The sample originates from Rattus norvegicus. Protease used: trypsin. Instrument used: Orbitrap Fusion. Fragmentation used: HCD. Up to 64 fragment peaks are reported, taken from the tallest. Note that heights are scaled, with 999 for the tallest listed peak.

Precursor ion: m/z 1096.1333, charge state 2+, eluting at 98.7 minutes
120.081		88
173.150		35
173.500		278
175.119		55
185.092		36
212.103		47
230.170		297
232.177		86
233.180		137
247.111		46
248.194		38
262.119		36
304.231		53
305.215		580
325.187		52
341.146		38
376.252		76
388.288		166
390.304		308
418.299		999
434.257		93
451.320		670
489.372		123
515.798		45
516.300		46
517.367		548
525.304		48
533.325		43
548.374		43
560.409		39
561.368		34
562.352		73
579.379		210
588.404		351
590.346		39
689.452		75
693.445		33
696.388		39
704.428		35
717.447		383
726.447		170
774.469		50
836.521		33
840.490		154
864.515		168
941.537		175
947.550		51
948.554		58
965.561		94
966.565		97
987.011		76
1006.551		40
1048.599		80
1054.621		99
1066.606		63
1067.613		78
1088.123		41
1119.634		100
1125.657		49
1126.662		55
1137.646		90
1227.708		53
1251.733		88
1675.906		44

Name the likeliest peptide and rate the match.
[+304.2071]-LVAEFTTALTNFQK[+304.2071] - almost certain, 99%

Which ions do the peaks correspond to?
y1 +K[+304.2071] at 451.320, y2 +Q at 579.379, y3 +F at 726.447, y4 +N at 840.490, y5 +T at 941.537, y6 +L at 1054.621, y7 +A at 1125.657, b1 +[+304.2071]-L at 418.299, b2 +V at 517.367, b3 +A at 588.404, b4 +E at 717.447, b5 +F at 864.515, b6 +T at 965.561, b7 +T at 1066.606, b8 +A at 1137.646, y2-18 at 561.368, y2-17 at 562.352, b6-18 at 947.550, b7-18 at 1048.599, b8-18 at 1119.634, a1 at 390.304, a2 at 489.372, a3 at 560.409, a4 at 689.452, a5 at 836.521, int. NF at 262.119, imm F at 120.081, whole tag at 305.215, b6-18 13C at 948.554, b6 13C at 966.565, b7 13C at 1067.613, y7 13C at 1126.662

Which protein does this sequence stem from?
Syntaxin-7 (Stx7, O70257), residues 93 to 106.

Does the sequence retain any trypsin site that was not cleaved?
None present.